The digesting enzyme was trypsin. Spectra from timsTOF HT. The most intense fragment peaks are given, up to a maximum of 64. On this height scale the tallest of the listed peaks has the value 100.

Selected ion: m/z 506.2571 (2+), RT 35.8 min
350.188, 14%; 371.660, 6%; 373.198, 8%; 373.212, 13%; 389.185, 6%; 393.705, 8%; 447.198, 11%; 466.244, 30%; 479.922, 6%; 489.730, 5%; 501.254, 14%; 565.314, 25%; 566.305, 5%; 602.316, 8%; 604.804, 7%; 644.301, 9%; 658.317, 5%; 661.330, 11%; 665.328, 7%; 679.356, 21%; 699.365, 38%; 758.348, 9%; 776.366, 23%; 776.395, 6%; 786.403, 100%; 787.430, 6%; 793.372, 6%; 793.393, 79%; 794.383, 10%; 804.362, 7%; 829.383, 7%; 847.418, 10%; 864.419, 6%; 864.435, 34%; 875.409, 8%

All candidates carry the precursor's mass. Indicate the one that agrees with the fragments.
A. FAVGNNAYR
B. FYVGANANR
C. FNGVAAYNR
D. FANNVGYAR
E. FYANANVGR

D: FANNVGYAR.

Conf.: very high
Interpreted peaks: 447.198 is b4; 466.244 is y4; 565.314 is y5; 679.356 is y6; 776.366 is y7-17; 793.393 is y7; 847.418 is y8-17; 864.435 is y8